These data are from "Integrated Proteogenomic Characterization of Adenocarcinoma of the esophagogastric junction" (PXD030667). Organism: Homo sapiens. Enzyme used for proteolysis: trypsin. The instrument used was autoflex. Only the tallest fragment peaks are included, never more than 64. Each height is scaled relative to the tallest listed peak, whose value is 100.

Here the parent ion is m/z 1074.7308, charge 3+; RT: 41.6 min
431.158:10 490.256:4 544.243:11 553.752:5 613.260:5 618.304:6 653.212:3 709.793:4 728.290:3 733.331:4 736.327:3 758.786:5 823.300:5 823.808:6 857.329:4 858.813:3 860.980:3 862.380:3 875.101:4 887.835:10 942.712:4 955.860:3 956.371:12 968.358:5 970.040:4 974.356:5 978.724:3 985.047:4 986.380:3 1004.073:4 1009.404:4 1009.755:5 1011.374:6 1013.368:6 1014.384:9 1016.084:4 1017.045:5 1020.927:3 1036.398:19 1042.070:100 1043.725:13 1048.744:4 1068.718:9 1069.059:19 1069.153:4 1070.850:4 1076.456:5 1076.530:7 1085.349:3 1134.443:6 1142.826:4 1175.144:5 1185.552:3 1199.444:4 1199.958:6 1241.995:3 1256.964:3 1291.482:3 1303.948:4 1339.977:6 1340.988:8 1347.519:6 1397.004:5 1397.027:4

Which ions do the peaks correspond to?
431.158 is b3; 490.256 is y4; 544.243 is b4; 613.260 is b5-H3PO4; 618.304 is y5; 709.793 is y12-H3PO4^2+; 728.290 is b6-H3PO4; 733.331 is y6; 758.786 is y12^2+; 823.300 is y13^2+; 823.808 is y13^2+ M+1; 857.329 is b7-H3PO4; 858.813 is y14^2+; 862.380 is y7; 955.860 is y16^2+; 986.380 is b8-H3PO4; 1013.368 is y17^2+; 1017.045 is y25^3+; 1020.927 is y18-H3PO4^2+; 1042.070 is p-H3PO4^3+; 1068.718 is p-H2O^3+; 1069.059 is p-NH3^3+; 1134.443 is y19^2+; 1339.977 is y22^2+; 1347.519 is y23-H3PO4^2+

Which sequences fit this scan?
{"(ac)-MEQLS(ph)DEEIDHGAEEDS(ph)DKEDQDLDK": "99%"}